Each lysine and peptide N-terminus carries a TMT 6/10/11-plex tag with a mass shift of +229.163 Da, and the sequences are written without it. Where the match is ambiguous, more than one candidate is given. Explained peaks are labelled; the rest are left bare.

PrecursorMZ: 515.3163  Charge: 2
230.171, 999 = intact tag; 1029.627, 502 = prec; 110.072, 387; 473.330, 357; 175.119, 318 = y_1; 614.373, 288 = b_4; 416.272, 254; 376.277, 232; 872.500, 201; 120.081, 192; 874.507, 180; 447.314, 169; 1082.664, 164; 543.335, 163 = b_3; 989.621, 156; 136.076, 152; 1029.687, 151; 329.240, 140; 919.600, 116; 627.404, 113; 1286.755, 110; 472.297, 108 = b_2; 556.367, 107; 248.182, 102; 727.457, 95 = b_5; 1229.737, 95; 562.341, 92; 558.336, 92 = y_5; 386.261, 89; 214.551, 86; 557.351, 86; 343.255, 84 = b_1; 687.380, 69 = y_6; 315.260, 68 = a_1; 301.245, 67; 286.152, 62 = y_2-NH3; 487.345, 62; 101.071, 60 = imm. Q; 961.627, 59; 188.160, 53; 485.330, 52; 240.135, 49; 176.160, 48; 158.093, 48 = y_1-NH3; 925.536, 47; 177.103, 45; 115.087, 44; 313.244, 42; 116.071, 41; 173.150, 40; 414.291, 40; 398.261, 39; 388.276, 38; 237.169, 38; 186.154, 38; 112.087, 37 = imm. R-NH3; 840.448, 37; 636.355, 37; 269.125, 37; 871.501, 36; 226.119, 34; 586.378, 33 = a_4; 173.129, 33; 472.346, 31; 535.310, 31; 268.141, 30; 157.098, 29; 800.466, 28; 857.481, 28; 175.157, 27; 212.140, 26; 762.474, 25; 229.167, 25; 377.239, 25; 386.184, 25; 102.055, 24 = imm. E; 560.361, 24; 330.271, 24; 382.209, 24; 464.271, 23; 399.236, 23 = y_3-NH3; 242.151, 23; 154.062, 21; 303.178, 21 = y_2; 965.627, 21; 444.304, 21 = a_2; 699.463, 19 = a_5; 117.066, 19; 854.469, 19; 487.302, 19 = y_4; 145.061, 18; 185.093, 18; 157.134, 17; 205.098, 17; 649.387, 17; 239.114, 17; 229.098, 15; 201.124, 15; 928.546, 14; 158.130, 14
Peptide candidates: {"LEAALQR": "probable", "LEAAIQR": "outside chance"}
Elemental formula: C42[13C]4H81N12[15N]O13
Monoisotopic mass: 1028.6181 Da
Precursor mass error: -0.1 ppm
Share of listed intensity explained: 37%
Bond coverage: 6 of 6

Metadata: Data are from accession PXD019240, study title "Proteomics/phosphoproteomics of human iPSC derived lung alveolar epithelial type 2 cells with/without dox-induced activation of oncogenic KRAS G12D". Organism: Homo sapiens. The sample: strain: iPSC line with NKX2-1 GFP and SFTPC tdTomato reporters; material: iPSC-derived alveolar epithelial type 2 cells; genotype: doxycycline-inducible KRAS G12D in AAVS1; extract: whole proteome; tmt mix: doxycycline vs vehicle. The digesting enzyme was trypsin. Run on Q Exactive HF-X. Fragment m/z values are singly charged equivalents where a charge could be assigned, and as recorded otherwise.